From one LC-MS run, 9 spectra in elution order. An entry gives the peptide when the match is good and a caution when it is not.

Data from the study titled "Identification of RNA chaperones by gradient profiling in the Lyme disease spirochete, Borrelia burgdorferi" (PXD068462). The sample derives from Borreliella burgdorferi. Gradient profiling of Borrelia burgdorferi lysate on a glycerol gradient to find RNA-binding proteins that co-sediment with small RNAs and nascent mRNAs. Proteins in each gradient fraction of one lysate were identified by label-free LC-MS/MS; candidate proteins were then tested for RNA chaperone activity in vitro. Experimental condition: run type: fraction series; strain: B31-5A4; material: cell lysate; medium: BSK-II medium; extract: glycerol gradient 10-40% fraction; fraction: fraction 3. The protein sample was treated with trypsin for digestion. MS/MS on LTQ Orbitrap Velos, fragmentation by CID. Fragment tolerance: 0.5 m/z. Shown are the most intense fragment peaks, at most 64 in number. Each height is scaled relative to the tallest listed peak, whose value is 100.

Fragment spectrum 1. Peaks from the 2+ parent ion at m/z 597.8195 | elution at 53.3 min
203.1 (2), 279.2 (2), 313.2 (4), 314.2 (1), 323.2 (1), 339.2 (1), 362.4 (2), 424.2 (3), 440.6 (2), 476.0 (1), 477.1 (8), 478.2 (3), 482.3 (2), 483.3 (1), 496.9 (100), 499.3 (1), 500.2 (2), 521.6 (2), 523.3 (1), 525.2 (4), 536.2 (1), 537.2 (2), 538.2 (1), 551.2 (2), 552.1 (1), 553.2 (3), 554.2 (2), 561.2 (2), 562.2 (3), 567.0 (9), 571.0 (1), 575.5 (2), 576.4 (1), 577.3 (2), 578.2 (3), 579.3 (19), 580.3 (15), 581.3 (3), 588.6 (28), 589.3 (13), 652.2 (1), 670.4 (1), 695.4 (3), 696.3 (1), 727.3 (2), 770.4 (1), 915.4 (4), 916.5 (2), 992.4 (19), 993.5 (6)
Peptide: TTPSIVAYTNK
Confidence: strong, 90%
Theoretical neutral mass: 1193.6292 Da; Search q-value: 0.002; Taxon: Borreliella burgdorferi
Matched peaks: y3 (362.4) | y4 (525.2) | y6 (695.4) | y9 (992.4) | y9 2+ (496.9) | b2 (203.1) | y5-H2O (578.2) | y5-NH3 (579.3) | b5-H2O (482.3) | prec-H2O 2+ (588.6) | y6 iso1 (696.3) | y9 iso1 (993.5)

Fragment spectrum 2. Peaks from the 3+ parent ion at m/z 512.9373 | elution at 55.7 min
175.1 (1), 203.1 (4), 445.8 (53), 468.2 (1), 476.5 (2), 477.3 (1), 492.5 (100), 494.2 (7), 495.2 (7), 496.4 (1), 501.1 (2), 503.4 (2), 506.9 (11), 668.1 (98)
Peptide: TTPSIVAYTNKGER
Confidence: weak, 60%
Matched peaks: y12 2+ (668.1) | y12 3+ (445.8) | b2 (203.1) | prec-H2O 3+ (506.9)

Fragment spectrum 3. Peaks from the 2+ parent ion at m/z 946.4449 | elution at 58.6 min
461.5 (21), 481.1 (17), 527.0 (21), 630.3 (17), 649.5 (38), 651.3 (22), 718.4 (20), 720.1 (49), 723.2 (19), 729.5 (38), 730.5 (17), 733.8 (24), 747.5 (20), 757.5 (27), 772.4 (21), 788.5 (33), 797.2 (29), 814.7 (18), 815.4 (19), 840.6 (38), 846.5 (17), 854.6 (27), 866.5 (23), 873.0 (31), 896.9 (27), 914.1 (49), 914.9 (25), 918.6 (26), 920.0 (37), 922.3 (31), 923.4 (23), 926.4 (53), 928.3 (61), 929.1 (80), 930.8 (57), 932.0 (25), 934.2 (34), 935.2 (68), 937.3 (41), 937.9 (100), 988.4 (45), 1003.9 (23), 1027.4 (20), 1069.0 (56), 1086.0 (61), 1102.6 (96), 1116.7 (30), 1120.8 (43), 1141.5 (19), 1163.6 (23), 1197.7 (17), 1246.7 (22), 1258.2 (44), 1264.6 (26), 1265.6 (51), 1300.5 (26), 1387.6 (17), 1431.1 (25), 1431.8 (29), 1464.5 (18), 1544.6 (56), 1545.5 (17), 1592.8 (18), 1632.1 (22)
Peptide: IADQAQYNQMHMLSNK
Confidence: very strong, 99%
Theoretical neutral mass: 1890.8717 Da; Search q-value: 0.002; Taxon: Borreliella burgdorferi
Matched peaks: y4 (461.5) | y6 (729.5) | y8 (988.4) | y9 (1102.6) | y10 (1265.6) | y12 (1464.5) | y13 (1592.8) | y13 2+ (797.2) | y14 2+ (854.6) | b10 (1163.6) | b11 (1300.5) | b12 (1431.8) | b13 (1544.6) | b5-H2O (481.1) | b7-H2O (772.4) | prec-H2O 2+ (937.3) | y6 iso1 (730.5) | b13 iso1 (1545.5)

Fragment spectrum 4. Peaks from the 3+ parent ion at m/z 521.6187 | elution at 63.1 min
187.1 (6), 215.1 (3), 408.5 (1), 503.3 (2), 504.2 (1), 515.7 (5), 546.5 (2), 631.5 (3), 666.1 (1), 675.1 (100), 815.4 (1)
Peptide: TISGLYIPENAKEK
Confidence: strong, 90%
Theoretical neutral mass: 1561.8352 Da; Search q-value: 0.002; Taxon: Borreliella burgdorferi
Matched peaks: y7 (815.4) | y9 2+ (546.5) | y11 2+ (631.5) | y12 2+ (675.1) | b2 (215.1) | a2 (187.1) | prec-H2O 3+ (515.7)

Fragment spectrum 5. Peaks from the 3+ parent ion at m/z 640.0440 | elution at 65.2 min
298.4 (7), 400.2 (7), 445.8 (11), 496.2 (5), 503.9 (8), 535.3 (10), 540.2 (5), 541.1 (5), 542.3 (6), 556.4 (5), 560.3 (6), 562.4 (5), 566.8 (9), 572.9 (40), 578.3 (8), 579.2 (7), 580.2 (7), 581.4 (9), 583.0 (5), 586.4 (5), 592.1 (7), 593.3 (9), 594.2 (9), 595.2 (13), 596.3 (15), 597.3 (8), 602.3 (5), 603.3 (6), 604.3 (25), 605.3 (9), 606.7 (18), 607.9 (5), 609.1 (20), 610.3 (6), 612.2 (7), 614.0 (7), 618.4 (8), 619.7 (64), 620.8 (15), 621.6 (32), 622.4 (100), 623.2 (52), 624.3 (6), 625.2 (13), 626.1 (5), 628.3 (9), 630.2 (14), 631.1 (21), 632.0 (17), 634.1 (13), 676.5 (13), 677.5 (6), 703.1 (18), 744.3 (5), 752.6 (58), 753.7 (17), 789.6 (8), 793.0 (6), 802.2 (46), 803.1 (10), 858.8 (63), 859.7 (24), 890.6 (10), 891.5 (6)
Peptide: TTLVVKEGTVTLSKNISK
Confidence: strong, 90%
Theoretical neutral mass: 1917.1146 Da; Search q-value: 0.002; Taxon: Borreliella burgdorferi
Matched peaks: y6 (676.5) | y7 (789.6) | y8 (890.6) | y8 2+ (445.8) | y13 2+ (703.1) | y14 2+ (752.6) | y15 2+ (802.2) | y15 3+ (535.3) | y16 2+ (858.8) | y16 3+ (572.9) | y17 3+ (606.7) | b12 2+ (621.6) | prec-H2O 3+ (634.1) | y6 iso1 (677.5) | y8 iso1 (891.5)

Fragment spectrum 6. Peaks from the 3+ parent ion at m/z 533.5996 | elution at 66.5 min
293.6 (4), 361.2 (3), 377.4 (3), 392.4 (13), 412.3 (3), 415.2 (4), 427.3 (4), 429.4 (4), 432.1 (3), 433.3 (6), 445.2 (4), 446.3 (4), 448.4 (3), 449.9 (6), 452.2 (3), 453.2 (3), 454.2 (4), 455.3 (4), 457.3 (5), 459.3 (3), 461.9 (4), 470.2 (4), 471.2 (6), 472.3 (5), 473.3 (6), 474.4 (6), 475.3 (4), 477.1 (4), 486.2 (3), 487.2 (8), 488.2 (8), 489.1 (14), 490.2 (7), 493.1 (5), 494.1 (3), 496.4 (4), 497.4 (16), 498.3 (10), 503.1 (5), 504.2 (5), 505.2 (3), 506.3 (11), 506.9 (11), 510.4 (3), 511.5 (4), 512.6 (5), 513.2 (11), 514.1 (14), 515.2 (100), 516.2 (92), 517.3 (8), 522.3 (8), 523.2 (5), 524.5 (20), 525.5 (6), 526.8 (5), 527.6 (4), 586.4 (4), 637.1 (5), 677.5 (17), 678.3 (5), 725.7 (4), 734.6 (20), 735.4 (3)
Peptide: MNDNIIDVHSALEK
Confidence: strong, 90%
Theoretical neutral mass: 1597.7770 Da; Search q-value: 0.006; Taxon: Borreliella burgdorferi
Matched peaks: y7 2+ (392.4) | y9 2+ (506.3) | y12 2+ (677.5) | y13 2+ (734.6) | b3 (361.2) | y9-H2O 2+ (497.4)

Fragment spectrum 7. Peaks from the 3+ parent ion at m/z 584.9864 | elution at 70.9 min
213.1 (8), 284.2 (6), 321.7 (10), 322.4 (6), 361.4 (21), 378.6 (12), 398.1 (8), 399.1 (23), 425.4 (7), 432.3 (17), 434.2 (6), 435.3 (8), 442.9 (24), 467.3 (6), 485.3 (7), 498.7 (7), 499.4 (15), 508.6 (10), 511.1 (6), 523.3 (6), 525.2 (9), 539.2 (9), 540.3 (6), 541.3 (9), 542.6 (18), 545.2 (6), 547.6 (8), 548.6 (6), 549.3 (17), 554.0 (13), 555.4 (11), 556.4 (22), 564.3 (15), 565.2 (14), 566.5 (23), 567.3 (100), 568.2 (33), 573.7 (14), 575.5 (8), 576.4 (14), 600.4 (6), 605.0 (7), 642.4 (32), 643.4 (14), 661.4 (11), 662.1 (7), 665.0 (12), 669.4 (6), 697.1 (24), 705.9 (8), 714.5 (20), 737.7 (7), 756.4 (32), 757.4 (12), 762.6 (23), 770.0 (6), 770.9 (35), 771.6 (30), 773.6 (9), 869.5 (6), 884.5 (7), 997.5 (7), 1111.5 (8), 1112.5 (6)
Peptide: VIIVEDSIQNPIAGER
Confidence: very strong, 99%
Theoretical neutral mass: 1751.9418 Da; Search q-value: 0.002; Taxon: Borreliella burgdorferi
Matched peaks: y3 (361.4) | y4 (432.3) | y5 (545.2) | y6 (642.4) | y6 2+ (321.7) | y8 (884.5) | y8 2+ (442.9) | y11 2+ (600.4) | y12 2+ (665.0) | y13 2+ (714.5) | y14 2+ (770.9) | b2 (213.1) | b4 (425.4) | b6 (669.4) | b8 (869.5) | b8 2+ (435.3) | b10 (1111.5) | b10 2+ (556.4) | b11 2+ (605.0) | b12 2+ (661.4) | b13 2+ (697.1) | y9 2+ or b9 2+ (499.4) | y7 or b7 (756.4) | y6 iso1 (643.4) | b10 iso1 (1112.5)

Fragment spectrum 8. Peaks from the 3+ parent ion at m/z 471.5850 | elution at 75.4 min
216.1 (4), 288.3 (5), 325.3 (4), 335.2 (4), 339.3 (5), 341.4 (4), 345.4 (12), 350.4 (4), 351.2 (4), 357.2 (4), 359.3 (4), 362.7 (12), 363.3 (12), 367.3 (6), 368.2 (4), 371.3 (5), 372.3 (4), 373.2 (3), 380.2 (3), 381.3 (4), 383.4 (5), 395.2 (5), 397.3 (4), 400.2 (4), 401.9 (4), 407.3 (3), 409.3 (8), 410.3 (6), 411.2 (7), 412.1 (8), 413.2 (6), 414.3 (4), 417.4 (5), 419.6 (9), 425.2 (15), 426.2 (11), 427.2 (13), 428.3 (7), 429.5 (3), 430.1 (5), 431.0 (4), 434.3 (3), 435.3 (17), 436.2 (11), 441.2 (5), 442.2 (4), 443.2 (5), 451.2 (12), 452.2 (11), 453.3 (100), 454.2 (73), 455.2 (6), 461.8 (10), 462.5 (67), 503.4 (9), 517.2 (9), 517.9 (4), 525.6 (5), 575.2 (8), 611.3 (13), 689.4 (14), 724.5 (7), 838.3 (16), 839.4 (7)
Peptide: KGDYFLNIVESK
Confidence: strong, 90%
Theoretical neutral mass: 1411.7347 Da; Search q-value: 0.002; Taxon: Borreliella burgdorferi
Matched peaks: y3 (363.3) | y4 (462.5) | y5 (575.2) | y6 (689.4) | y6 2+ (345.4) | y7 2+ (401.9) | b5 (611.3) | b6 (724.5) | b6 2+ (362.7) | b7 (838.3) | b7 2+ (419.6) | b7 iso1 (839.4)

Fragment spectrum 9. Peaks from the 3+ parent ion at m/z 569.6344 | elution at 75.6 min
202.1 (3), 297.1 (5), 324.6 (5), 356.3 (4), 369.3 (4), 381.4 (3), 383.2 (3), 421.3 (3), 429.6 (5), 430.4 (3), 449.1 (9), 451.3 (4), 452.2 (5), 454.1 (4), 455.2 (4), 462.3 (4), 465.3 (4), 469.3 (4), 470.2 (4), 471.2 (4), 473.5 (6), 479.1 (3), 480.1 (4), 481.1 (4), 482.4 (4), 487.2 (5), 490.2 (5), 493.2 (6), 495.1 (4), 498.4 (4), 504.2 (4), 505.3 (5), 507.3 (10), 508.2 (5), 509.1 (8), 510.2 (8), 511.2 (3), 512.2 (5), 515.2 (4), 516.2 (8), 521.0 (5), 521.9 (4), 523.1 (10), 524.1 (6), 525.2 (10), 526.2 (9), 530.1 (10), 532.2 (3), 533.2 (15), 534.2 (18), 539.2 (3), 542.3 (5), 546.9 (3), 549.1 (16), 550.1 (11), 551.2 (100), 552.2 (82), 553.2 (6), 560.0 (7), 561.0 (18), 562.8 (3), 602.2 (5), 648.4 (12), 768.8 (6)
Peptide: GILGYTEDPIVSSDIK
Confidence: very strong, 99%
Theoretical neutral mass: 1705.8774 Da; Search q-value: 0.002; Taxon: Borreliella burgdorferi
Matched peaks: y4 (462.3) | y5 (549.1) | y6 (648.4) | b10 2+ (530.1)